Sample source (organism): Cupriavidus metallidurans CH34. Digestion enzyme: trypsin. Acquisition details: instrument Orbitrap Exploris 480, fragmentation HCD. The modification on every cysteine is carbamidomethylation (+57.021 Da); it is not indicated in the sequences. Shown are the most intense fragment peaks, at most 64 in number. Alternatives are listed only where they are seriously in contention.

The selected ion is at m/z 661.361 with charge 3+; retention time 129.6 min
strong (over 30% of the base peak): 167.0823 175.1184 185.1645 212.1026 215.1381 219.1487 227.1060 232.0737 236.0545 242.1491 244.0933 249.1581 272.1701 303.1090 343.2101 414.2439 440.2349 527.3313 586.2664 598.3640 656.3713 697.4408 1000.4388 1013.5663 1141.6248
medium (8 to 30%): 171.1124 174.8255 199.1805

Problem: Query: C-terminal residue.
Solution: R, arginine.

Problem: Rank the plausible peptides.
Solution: ACALLLAQQGMQVALAAPR
Reliability: 0.99

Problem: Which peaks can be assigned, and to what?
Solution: 171.1124: internal VA | 175.1184: y1 | 232.0737: b2 | 272.1701: y2 | 303.1090: b3 | 343.2101: y3 | 414.2439: y4 | 527.3313: y5 | 598.3640: y6 | 697.4408: y7 | 1013.5663: y10 | 1141.6248: y11

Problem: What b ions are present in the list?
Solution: b2 and b3.